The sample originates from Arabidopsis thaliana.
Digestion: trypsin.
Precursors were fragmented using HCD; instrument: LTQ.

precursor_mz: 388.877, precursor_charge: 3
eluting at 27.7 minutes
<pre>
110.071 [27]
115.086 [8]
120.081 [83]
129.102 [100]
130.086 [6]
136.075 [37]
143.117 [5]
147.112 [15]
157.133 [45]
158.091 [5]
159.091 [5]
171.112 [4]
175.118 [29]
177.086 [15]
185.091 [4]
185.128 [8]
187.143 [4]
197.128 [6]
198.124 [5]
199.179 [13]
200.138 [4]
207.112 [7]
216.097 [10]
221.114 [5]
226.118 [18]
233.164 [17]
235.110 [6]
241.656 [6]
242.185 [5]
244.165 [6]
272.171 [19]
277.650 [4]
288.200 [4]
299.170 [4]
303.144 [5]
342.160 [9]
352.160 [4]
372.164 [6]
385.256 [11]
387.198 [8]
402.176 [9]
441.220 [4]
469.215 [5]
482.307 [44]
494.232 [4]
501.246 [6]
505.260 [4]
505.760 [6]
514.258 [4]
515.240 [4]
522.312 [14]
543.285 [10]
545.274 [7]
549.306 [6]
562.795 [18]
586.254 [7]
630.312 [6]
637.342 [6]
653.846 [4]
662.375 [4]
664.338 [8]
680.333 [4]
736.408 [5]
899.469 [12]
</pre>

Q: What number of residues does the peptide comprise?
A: It has 10 residues.

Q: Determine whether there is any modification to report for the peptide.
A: No modifications to list.

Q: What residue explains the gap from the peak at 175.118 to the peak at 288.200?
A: The spacing comes out at 113.082. That corresponds to leucine or isoleucine (L/I), residue mass 113.084.

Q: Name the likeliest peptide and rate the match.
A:
1. PSFHVDPPLR - very high, 99%

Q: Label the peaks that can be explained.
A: 110.07 is Imm-H; 120.08 is Imm-F; 158.09 is y1-NH3; 175.12 is y1; 185.09 is b2; 235.11 is b4 2+; 241.66 is y4 2+; 288.20 is y2; 299.17 is y5 2+; 342.16 is b6 2+; 352.16 is internal HVD; 372.16 is internal SFH; 385.26 is y3; 441.22 is a4; 469.22 is b4; 482.31 is y4